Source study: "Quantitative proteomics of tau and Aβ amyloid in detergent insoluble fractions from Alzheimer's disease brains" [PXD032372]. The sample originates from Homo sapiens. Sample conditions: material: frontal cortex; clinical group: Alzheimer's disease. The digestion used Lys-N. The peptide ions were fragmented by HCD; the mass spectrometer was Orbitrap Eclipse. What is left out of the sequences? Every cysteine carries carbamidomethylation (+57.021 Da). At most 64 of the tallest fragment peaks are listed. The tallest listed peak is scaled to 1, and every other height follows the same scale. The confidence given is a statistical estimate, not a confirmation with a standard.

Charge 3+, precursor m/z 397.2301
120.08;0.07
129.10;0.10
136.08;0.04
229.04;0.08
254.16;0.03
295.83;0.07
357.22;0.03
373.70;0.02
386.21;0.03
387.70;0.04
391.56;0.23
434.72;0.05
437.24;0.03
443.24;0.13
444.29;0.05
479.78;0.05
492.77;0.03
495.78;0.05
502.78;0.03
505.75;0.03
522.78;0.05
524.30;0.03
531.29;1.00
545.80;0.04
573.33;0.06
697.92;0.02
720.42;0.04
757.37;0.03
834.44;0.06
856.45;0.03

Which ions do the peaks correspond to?
ion	m/z
y4	444.29
y5	573.33
y6	720.42
y7	834.44
y8++	495.78
y9++	531.29
b6++	373.70
y9-NH3++	522.78
b7-NH3++	443.24
b8-NH3++	492.77
p-NH3+++	391.56
imm. F	120.08

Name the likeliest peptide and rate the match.
1. KARNFERVLG, probability 99%

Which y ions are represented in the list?
y4, y5, y6, y7, y8 and y9.

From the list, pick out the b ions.
b6.

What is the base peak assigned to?
m/z 531.29, ion y9++, the last 9 residues (ARNFERVLG), charge 2+.

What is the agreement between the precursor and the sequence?
Using the theoretical m/z of 397.2315, one obtains an error of -3.6 ppm.